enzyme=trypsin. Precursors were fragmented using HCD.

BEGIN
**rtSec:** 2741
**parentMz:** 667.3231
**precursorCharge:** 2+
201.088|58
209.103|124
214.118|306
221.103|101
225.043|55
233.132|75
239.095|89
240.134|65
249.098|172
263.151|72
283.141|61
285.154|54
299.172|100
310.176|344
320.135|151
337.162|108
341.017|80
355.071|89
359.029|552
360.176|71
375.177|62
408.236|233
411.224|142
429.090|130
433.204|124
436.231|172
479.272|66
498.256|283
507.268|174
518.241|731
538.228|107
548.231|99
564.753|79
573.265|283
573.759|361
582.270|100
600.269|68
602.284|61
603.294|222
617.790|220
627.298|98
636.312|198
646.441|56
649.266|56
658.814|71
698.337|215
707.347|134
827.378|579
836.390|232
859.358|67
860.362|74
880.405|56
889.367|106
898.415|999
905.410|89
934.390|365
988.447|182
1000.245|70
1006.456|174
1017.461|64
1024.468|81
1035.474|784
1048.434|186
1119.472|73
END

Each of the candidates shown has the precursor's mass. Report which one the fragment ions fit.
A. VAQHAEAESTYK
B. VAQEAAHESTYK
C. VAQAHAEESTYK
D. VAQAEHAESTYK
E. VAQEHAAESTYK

A - VAQHAEAESTYK.

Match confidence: high
Peak annotations: 201.088 [int AE], 209.103 [int HA], 299.172 [b3+], 310.176 [y2+], 337.162 [int AQH], 408.236 [a4+], 411.224 [y3+], 436.231 [b4+], 479.272 [a5+], 498.256 [y4+], 507.268 [b5+], 518.241 [y9++], 573.265 [y10-H2O++], 573.759 [y10-NH3++], 582.270 [y10++], 617.790 [y11++], 627.298 [y5+], 636.312 [b6+], 658.814 [precursor-NH3++], 698.337 [y6+], 707.347 [b7+], 827.378 [y7+], 836.390 [b8+], 880.405 [y8-H2O+], 898.415 [y8+], 905.410 [b9-H2O+], 1006.456 [b10-H2O+], 1017.461 [y9-H2O+], 1024.468 [b10+], 1035.474 [y9+]